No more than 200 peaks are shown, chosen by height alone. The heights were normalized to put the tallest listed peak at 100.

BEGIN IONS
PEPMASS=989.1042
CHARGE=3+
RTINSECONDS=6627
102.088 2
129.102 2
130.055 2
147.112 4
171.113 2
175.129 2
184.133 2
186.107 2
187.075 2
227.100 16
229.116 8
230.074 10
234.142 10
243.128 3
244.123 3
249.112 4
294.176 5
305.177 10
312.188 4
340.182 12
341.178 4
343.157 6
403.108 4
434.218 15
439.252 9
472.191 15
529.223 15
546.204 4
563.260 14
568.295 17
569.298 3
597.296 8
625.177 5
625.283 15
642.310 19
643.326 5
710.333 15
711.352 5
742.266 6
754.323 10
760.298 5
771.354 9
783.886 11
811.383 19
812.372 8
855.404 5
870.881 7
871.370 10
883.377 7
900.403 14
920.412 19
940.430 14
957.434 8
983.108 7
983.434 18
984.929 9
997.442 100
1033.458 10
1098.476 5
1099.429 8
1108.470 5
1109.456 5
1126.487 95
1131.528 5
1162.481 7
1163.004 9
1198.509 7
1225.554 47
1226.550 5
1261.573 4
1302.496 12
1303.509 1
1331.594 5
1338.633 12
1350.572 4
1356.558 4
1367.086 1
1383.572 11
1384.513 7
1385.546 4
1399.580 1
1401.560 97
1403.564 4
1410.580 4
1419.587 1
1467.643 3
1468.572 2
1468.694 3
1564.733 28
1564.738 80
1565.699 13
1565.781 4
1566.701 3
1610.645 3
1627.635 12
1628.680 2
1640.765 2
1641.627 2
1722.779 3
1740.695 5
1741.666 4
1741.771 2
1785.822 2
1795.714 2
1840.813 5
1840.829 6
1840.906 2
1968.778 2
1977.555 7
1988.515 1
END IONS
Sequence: DNLEGIEEGDDDVPELVEGETFEEASK
Probability: 99%
PTMs: none; Molecular formula: C124H189N29O55; Calculated mass: 2964.2884 Da; Error: +0.8 ppm; Intensity explained: 70%; Cleavages seen: 21 of 26; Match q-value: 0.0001; Neutral mass: 2964.291 Da; Order taken from the database: D1-N2, E4-G5, P14-E15
Annotation: 147.112 y1 | 234.142 y2 | 305.177 y3 | 434.218 y4 | 563.260 y5 | 710.333 y6 | 811.383 y7 | 940.430 y8 | 997.442 y9 | 1126.487 y10 | 1225.554 y11 | 1338.633 y12 | 1564.738 y14 | 1033.458 y19++ | 1162.481 y21++ | 230.074 b2 | 343.157 b3 | 529.223 b5 | 642.310 b6 | 771.354 b7 | 900.403 b8 | 957.434 b9 | 1302.496 b12 | 1401.560 b13 | 1627.635 b15 | 129.102 y1-H2O | 1108.470 y10-H2O | 1109.456 y10-NH3 | 625.283 b6-NH3 | 754.323 b7-NH3 | 883.377 b8-NH3 | 1383.572 b13-H2O | 1384.513 b13-NH3 | 1610.645 b15-NH3 | 983.108 prec-H2O+++ | 983.434 prec-NH3+++ | 171.113 int GI | 227.100 int PE | 229.116 int VE | 403.108 int GDDD | 439.252 int VPEL | 568.295 int PELVE | 569.298 int PELVE 13C | 1226.550 y11 13C | 1303.509 b12 13C

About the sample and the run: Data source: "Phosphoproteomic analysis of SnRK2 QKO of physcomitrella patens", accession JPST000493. The sample: organism: Physcomitrella patens. Enzyme used for proteolysis: trypsin. Mass spectrometer used: TripleTOF 5600.